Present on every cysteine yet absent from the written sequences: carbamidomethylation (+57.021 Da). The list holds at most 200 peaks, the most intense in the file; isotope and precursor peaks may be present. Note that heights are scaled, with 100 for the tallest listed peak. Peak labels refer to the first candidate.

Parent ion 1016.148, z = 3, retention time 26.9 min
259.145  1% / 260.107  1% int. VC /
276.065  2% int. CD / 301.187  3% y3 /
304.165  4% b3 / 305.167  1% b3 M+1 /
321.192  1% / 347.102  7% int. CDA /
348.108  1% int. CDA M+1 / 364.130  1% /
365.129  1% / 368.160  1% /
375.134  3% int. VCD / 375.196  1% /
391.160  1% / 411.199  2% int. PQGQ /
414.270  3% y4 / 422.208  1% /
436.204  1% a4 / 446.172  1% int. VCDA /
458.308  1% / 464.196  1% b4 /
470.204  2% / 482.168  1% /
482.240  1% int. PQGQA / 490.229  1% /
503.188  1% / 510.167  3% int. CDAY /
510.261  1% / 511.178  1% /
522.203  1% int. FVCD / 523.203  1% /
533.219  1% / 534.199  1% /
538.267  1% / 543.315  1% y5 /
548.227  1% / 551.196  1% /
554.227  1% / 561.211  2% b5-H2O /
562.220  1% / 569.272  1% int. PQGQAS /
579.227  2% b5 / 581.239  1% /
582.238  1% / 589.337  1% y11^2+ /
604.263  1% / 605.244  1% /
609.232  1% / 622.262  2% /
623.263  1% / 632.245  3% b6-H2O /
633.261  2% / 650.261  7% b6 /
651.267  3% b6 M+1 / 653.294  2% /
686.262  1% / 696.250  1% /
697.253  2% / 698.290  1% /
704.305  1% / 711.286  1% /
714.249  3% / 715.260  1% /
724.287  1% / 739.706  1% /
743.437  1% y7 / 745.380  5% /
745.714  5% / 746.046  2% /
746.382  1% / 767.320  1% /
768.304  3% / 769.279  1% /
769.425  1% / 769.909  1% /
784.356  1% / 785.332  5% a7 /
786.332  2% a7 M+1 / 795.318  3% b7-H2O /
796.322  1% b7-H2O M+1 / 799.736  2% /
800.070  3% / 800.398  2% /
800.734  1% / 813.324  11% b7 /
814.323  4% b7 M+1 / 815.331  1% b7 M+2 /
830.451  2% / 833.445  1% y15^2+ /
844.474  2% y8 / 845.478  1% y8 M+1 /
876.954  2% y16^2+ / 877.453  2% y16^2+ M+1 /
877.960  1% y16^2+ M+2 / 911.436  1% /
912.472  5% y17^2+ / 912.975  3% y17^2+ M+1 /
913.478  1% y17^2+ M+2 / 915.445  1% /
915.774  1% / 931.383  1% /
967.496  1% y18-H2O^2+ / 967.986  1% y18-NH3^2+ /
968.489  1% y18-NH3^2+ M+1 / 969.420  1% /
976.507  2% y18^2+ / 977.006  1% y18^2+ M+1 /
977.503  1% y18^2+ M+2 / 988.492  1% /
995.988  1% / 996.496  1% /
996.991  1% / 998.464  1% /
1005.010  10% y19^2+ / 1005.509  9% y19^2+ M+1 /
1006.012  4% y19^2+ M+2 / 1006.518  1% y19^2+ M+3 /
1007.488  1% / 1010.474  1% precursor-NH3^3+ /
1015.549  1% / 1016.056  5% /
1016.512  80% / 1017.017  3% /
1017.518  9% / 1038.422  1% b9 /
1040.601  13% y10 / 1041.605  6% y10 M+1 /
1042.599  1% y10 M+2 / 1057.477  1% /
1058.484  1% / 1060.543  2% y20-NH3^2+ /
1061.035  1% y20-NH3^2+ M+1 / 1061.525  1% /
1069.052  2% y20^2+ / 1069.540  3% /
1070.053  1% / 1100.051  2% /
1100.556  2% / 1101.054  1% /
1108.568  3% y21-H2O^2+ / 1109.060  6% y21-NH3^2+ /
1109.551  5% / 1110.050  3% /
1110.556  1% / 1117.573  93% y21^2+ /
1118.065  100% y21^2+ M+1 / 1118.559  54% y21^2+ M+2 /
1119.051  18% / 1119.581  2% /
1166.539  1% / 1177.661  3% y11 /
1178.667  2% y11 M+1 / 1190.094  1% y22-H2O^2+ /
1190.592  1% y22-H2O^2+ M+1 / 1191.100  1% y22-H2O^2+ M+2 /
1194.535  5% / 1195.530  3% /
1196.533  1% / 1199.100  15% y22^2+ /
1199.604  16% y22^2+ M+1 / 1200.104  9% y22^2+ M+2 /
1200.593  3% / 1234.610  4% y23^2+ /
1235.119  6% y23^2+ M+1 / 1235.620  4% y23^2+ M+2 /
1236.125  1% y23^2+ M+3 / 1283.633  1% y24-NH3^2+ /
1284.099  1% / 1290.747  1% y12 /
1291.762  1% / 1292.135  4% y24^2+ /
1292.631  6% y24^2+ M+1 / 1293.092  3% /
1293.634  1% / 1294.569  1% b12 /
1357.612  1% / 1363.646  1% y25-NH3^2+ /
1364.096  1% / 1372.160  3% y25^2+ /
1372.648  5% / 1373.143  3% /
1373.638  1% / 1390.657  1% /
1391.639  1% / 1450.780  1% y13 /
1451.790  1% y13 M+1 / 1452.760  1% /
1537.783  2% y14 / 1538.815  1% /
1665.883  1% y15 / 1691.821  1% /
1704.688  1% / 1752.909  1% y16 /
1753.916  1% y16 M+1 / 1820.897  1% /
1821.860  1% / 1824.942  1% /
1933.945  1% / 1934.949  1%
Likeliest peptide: GFVCDAYPQGQASQSCLHPVTSIELGPK (high)
PTMs: only the fixed ones; Elemental formula: C132H204N36O43S2; Calculated monoisotopic mass: 3045.4324 Da; Matched intensity: 66%; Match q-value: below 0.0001; Protein: Peptidase M10 metallopeptidase domain-containing protein (MXAN_2677, Q1D8X9); Protein positions: 234-261; Protein's organism: Myxococcus xanthus; Measured neutral mass: 3045.422 Da; Order taken from the database: G1-V3, P19-V20, S22-I23, G26-K28

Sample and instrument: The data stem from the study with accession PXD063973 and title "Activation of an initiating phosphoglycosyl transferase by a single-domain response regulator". Organism of origin: Myxococcus xanthus DK 1622. Recorded for this sample: strain: DK1622 background; material: cells. The protease used was trypsin. Mass spectrometer: Orbitrap Exploris 480. Fragmentation method: HCD.